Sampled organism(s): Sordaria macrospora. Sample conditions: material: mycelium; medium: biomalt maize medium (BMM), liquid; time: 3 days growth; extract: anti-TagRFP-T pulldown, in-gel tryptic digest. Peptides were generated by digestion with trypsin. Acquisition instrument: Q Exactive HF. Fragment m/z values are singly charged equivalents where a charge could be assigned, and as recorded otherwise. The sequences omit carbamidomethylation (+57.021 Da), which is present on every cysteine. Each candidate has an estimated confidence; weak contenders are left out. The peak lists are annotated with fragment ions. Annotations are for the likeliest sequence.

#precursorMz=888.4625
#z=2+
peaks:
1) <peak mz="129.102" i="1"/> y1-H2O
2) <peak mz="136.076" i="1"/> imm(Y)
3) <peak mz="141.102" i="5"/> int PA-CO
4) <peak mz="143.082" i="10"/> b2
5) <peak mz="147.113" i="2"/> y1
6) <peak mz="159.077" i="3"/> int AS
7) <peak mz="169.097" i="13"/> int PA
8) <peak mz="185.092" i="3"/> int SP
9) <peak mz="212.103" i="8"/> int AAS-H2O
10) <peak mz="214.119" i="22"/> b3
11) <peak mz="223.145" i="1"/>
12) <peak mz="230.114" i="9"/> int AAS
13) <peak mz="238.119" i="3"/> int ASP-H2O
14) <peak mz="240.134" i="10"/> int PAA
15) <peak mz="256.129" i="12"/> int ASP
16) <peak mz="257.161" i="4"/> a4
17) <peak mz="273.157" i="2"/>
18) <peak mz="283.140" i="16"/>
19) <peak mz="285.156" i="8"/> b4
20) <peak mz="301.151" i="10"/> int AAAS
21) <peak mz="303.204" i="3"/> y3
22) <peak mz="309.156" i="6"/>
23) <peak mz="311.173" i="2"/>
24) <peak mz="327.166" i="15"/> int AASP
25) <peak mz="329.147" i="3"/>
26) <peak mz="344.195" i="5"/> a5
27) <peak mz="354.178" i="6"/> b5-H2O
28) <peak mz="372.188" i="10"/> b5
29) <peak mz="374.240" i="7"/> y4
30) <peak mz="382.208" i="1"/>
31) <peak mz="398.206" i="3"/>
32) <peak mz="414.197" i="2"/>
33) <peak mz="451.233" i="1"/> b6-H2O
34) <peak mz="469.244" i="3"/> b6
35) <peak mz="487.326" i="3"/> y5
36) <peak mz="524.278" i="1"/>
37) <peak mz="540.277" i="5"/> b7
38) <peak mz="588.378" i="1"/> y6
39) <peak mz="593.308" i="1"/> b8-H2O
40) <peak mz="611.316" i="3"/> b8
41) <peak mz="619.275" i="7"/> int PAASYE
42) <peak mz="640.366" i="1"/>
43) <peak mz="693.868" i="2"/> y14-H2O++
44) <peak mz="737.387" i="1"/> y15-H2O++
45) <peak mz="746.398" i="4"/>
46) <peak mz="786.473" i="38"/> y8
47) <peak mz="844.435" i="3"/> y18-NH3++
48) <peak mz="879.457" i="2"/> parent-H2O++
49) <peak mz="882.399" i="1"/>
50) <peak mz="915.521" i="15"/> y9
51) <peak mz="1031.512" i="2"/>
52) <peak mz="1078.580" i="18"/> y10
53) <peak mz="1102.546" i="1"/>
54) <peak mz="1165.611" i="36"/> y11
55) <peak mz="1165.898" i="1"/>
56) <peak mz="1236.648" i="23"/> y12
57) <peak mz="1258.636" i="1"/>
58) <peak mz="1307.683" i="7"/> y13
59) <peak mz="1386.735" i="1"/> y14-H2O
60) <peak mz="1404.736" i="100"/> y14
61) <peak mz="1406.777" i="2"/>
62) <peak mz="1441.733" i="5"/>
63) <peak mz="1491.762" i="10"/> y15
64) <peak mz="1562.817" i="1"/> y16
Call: AAAASPAASYEPTTIAGVK
Confidence in the match: 0.99
Backbone bonds with an ion: 15 of 18; Species: Sordaria macrospora; Termini: one end was not made by the enzyme; Stretches of unproven order: P12-T13, G17-V18